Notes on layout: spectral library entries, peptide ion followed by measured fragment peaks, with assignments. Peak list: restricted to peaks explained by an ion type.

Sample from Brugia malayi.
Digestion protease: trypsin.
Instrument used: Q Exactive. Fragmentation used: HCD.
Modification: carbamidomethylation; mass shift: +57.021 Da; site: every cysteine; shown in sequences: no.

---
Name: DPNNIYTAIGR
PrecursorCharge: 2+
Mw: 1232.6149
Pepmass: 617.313
ms2:
  112.087: 2.8  # imm. R-NH3
  136.075: 18.2  # imm. Y
  158.092: 11.3  # y1-NH3
  171.112: 2.9  # IG internal
  175.118: 23.3  # y1
  185.091: 21.5  # a2
  195.075: 2.9  # b2-H2O
  212.102: 10.2  # PN internal
  213.086: 15.7  # b2
  215.113: 3.9  # y2-NH3
  229.092: 4.8  # NN internal
  232.139: 19.0  # y2
  309.117: 4.0  # b3-H2O
  310.101: 2.9  # b3-NH3
  326.144: 5.4  # PNN internal
  327.129: 5.2  # b3
  345.222: 12.4  # y3
  416.260: 14.6  # y4
  424.144: 14.6  # b4-NH3
  441.170: 21.9  # b4
  517.306: 30.7  # y5
  526.260: 4.4  # a5
  537.227: 10.0  # b5-NH3
  551.285: 3.3  # y10-NH3++
  554.254: 17.5  # b5
  559.802: 4.9  # y10++
  608.800: 16.9  # precursor-NH3++
  662.361: 3.3  # y6-H2O
  680.369: 100.0  # y6
  793.454: 17.9  # y7
  907.501: 21.0  # y8
  1021.532: 13.6  # y9
Conf.: 99%

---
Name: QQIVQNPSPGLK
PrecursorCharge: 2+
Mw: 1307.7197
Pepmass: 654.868
ms2:
  101.071: 25.3  # a1
  127.086: 8.0  # PG-CO internal
  129.102: 35.4  # y1-H2O
  130.086: 19.8  # y1-NH3
  147.112: 34.1  # y1
  155.081: 41.3  # PG internal
  157.096: 9.9  # PS-CO internal
  167.081: 6.2  # PS-H2O internal
  185.091: 10.7  # PS internal
  185.164: 8.0  # IV-CO internal
  212.102: 17.6  # NP internal
  213.159: 4.6  # IV internal
  224.102: 4.9  # SPG-H2O internal
  228.133: 12.2  # VQ internal
  239.112: 58.4  # b2-H2O
  240.096: 53.0  # b2-NH3
  242.112: 5.5  # SPG internal
  242.148: 6.5  # QI internal
  243.107: 10.2  # QN internal
  257.123: 24.1  # b2
  260.195: 9.0  # y2
  268.164: 22.4  # PGL internal
  317.216: 10.2  # y3
  339.164: 5.5  # PSPG internal
  342.175: 5.3  # VQN internal
  352.196: 20.6  # b3-H2O
  353.180: 46.3  # b3-NH3
  370.206: 8.0  # b3
  396.258: 8.0  # y4-H2O
  411.725: 5.9  # y8-H2O++
  414.269: 100.0  # y4
  451.263: 12.9  # b4-H2O
  452.247: 22.4  # b4-NH3
  501.300: 13.1  # y5
  579.321: 7.9  # b5-H2O
  598.352: 47.2  # y6
  645.858: 84.7  # precursor-H2O++
  693.362: 10.9  # b6-H2O
  694.352: 6.8  # b6-NH3
  712.394: 32.7  # y7
  822.440: 5.1  # y8-H2O
  823.427: 18.7  # y8-NH3
  840.453: 27.2  # y8
  939.521: 28.3  # y9
  1052.605: 20.7  # y10
Conf.: 99%

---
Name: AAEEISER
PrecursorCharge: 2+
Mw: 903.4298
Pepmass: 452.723
ms2:
  102.055: 32.3  # imm. E
  115.086: 100.0  # a2
  143.081: 86.4  # b2
  158.092: 8.6  # y1-NH3
  173.091: 9.6  # AE-CO internal
  175.118: 45.0  # y1
  201.086: 11.8  # AE internal
  217.081: 7.1  # SE internal
  241.080: 8.6  # EE-H2O internal
  244.127: 5.3  # a3
  259.092: 8.9  # EE internal
  272.123: 6.2  # b3
  330.128: 7.9  # AEE internal
  391.191: 62.1  # y3
  504.276: 68.6  # y4
  615.304: 7.4  # y5-H2O
  633.317: 60.9  # y5
  744.345: 12.4  # y6-H2O
  762.360: 84.0  # y6
  833.394: 11.9  # y7
Conf.: 99%

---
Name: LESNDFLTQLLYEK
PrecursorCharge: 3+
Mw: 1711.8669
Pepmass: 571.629
ms2:
  102.055: 7.5  # imm. E
  120.081: 100.0  # imm. F
  129.102: 26.3  # y1-H2O
  130.086: 6.7  # y1-NH3
  136.075: 29.0  # imm. Y
  147.112: 30.9  # y1
  202.082: 9.5  # SN internal
  215.138: 25.8  # a2
  230.112: 9.9  # TQ internal
  243.133: 27.5  # b2
  258.143: 9.6  # y2-H2O
  276.154: 10.2  # y2
  293.112: 7.2  # YE internal
  317.108: 27.0  # SND internal
  343.195: 9.4  # LTQ internal
  439.216: 24.9  # y3
  552.301: 31.9  # y4
  559.233: 8.1  # b5
  665.384: 27.1  # y5
  706.301: 12.0  # b6
  791.882: 9.3  # y13-NH3++
  793.446: 8.1  # y6
  894.490: 15.3  # y7
Conf.: 99%

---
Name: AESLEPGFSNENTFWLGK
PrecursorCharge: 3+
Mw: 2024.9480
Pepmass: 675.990
ms2:
  102.055: 43.1  # imm. E
  120.081: 100.0  # imm. F
  127.086: 5.5  # PG-CO internal
  129.102: 35.7  # y1-H2O
  130.086: 16.1  # y1-NH3
  147.112: 20.4  # y1
  155.081: 38.5  # PG internal
  159.091: 45.7  # imm. W
  173.091: 55.2  # a2
  173.128: 50.5  # SL-CO internal
  186.123: 4.4  # y2-H2O
  187.107: 4.5  # y2-NH3
  201.086: 59.5  # b2
  201.123: 20.7  # SL internal
  204.133: 64.3  # y2
  216.097: 6.5  # NT internal
  221.128: 5.5  # TF-CO internal
  243.133: 4.8  # LE internal
  249.123: 4.7  # TF internal
  270.107: 28.5  # b3-H2O
  288.117: 23.8  # b3
  302.149: 4.2  # PGF internal
  317.217: 29.7  # y3
  330.165: 13.0  # ESL internal
  334.154: 5.1  # FW internal
  383.191: 22.4  # b4-H2O
  503.295: 16.9  # y4
  512.232: 7.0  # b5-H2O
  530.244: 6.6  # b5
  589.772: 4.7  # y10-NH3++
  632.265: 13.7  # PGFSNE internal
  650.366: 4.7  # y5
  684.314: 4.7  # b7
  739.850: 5.0  # y13-H2O++
  740.350: 25.0  # y13-NH3++
  748.859: 64.4  # y13++
  751.409: 4.4  # y6
  848.431: 4.2  # y7-NH3
  865.455: 6.3  # y7
Conf.: 99%

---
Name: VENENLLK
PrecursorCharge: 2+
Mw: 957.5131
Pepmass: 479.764
ms2:
  102.055: 33.1  # imm. E
  129.102: 20.9  # y1-H2O
  130.086: 15.1  # y1-NH3
  147.112: 26.0  # y1
  200.139: 5.5  # NL-CO internal
  201.123: 100.0  # a2
  216.097: 4.9  # EN-CO internal
  226.081: 24.5  # EN-H2O internal
  228.134: 5.4  # NL internal
  229.118: 41.9  # b2
  244.092: 52.9  # EN internal
  260.196: 17.7  # y2
  358.134: 23.0  # NEN internal
  373.280: 10.8  # y3
  471.219: 10.0  # NENL internal
  487.322: 12.5  # y4
  616.362: 4.4  # y5
  713.381: 6.3  # y6-NH3
  730.407: 92.8  # y6
  841.434: 12.5  # y7-H2O
  859.448: 40.0  # y7
Conf.: 99%